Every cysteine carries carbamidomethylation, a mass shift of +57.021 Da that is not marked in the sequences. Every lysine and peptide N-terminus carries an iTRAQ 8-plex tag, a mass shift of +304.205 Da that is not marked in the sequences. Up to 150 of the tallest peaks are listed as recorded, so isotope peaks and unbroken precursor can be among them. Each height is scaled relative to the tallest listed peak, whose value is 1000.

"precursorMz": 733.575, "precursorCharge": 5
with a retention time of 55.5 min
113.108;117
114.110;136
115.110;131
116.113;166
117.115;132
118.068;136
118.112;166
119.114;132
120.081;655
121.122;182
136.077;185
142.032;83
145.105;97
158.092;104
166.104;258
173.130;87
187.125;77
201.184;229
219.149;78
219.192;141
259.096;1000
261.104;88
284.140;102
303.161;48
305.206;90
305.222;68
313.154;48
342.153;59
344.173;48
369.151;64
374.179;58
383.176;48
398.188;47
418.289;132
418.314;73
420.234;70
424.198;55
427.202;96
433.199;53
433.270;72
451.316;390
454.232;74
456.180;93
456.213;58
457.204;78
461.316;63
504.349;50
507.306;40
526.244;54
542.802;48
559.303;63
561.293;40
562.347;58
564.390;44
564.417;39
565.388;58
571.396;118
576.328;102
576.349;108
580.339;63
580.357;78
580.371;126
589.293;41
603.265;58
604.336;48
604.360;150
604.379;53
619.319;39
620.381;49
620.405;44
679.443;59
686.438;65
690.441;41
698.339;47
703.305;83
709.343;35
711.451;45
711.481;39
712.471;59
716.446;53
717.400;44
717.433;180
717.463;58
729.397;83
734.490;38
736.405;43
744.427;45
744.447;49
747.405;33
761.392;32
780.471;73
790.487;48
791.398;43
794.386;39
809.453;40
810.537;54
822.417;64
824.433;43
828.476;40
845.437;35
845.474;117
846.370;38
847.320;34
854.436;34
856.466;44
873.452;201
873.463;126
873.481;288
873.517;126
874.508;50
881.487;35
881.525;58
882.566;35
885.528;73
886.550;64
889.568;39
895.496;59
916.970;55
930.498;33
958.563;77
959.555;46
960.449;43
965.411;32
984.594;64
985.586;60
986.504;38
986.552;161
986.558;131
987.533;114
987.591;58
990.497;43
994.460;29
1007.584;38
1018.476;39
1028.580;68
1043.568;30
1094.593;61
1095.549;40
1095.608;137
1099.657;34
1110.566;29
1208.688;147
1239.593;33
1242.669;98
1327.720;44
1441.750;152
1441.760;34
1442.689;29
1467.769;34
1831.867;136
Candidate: RDPAEIPWGDFGADFVVESSGVFTTVEK
Estimated probability: 90%
Modifications: only the fixed ones; Bond coverage: 12 of 27; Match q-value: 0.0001; Residues the ladder does not order: P3-A4, P7-D10, F11-D14, F15-V22, T25-V26
Interpreted peaks: 451.316: y1, 873.481: b5, 121.122: reporter ion, 116.113: reporter ion, 118.112: reporter ion, 1441.750: b10, 114.110: reporter ion, 1831.867: b14, 119.114: reporter ion, 117.115: reporter ion, 115.110: reporter ion, 986.558: b6, 113.108: reporter ion, 845.474: a5, 576.349: b2, 580.357: y2, 958.563: a6, 780.471: y4, 1028.580: y6, 461.316: b1, 559.303: b2-17, 881.525: y5, 562.347: y2-18, 744.427: b4, 1442.689: b24^2

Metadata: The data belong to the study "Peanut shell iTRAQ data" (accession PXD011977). The biological source of the sample is Arachis hypogaea. Sample details: run type: fraction series; material: shell; extract: high-pH reversed-phase peptide fraction; itraq channels: mixed treatment conditions. Digestion was done with trypsin. For these measurements the instrument was TripleTOF 5600.